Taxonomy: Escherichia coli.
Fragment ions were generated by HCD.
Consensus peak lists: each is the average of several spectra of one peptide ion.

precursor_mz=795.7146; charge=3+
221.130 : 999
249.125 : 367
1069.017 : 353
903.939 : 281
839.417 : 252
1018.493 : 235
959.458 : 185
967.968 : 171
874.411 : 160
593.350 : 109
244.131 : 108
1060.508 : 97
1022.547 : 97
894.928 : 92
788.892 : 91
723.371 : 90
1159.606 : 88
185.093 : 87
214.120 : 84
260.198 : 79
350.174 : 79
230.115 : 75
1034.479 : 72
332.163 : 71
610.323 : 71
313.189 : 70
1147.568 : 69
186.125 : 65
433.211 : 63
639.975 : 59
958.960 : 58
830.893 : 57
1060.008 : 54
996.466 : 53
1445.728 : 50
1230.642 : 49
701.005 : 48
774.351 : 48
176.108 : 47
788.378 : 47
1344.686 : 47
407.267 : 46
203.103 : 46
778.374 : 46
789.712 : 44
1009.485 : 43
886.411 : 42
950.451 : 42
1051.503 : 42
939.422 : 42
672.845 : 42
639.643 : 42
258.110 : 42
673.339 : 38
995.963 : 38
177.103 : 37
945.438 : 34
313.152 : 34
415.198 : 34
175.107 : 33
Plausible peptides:
1) TFTTQETMTNAHSARDWFLK | 0.99
Mods: none; Molecular formula: C105H157N29O33S; Calculated mass: 2384.1219 Da; Backbone bonds with an ion: 13 of 19; From protein: Glucose-6-phosphate isomerase (pgi, P0A6T1); Stretches of unproven order: T1-F2, E6-T7, S13-D16, L19-K20
Fragment ions: int. TT-CO = 175.107 | int. TT-H2O = 185.093 | int. TT = 203.103 | a2 = 221.130 | int. TQ = 230.115 | b2 = 249.125 | int. QE = 258.110 | y2 = 260.198 | b3-H2O = 332.163 | b3 = 350.174 | y3 = 407.267 | b4-H2O = 433.211 | y4 = 593.350 | y11^2+ = 672.845 | y11^2+ isotope = 673.339 | y12^2+ = 723.371 | y13^2+ = 788.892 | parent-H2O^3+ = 789.712 | y15-H2O^2+ = 894.928 | y15^2+ = 903.939 | y16-H2O^2+ = 958.960 | y16-NH3^2+ = 959.458 | y16^2+ = 967.968 | y17-H2O^2+ = 1009.485 | y17^2+ = 1018.493 | y8 = 1022.547 | y18-H2O^2+ = 1060.008 | y18-NH3^2+ = 1060.508 | y18^2+ = 1069.017 | y9 = 1159.606 | y10 = 1230.642 | y11 = 1344.686 | y12 = 1445.728